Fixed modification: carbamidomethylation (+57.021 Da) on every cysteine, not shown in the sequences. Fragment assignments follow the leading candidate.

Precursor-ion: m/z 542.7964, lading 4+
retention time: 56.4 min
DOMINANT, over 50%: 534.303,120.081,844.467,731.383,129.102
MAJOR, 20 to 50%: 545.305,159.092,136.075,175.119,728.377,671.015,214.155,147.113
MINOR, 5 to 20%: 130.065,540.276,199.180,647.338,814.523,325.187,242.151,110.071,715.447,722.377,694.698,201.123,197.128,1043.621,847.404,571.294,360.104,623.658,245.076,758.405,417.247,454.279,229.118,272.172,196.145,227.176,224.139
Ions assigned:
ion	m/z
y1 +K	147.11
y6	715.45
y7 +V	814.52
y9 +TQ	1043.62
y13++	758.41
b5	540.28
y1-H2O	129.10
Candidate peptides:
* QSPINIDEDLTQVNVNLKK - 90%
Error: +3.7 ppm
Share of listed intensity explained: 16%
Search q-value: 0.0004
Observed mass: 2167.156 Da
Order taken from the database: Q1-N5, D7-L10, T11-Q12, N14-K18

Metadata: Species in the dataset: Homo sapiens and Mus musculus. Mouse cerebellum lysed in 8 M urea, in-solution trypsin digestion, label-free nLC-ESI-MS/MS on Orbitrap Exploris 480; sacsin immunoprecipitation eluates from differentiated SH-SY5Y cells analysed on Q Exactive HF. Experimental condition: strain: C57BL/6; material: cerebellum; genotype: Sacs knockout; extract: whole tissue lysate (8 M urea); method: Orbitrap Exploris 480. The peptides come from proteins digested with trypsin. The experiment used HCD for fragmentation.